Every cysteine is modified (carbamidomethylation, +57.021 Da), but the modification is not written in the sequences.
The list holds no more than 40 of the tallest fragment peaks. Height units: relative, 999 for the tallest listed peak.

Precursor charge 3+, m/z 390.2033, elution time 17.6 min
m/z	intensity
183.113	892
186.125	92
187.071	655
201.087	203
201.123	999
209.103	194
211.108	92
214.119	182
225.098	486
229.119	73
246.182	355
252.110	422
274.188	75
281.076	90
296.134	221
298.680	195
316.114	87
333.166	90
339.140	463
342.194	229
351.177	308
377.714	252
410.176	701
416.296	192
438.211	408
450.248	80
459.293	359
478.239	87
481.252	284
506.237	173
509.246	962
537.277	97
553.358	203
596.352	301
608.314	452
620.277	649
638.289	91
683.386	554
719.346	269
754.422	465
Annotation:
246.18	y2
459.29	y4
596.35	y5
298.68	y5++
683.39	y6
342.19	y6++
754.42	y7
377.71	y7++
187.07	b2
316.11	b3
296.13	internal ASH
339.14	internal SHN
351.18	internal HNV
410.18	internal ASHN
438.21	internal SHNV
450.25	internal HNVV
Interpretation: DAEVASHNVVK, probability 99%
Mods: none; Theoretical neutral mass: 1167.5884 Da; Precursor mass error: -0.3 ppm; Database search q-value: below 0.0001; Observed mass: 1167.588 Da; Residues whose order the peaks leave open: D1-A2, N8-V9, V10-K11

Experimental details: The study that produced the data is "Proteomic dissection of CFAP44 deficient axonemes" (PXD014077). The sample material stems from Leishmania mexicana MHOM/GT/2001/U1103. Digestion enzyme: trypsin. Peptides were fragmented with HCD and the spectra were recorded on Q Exactive.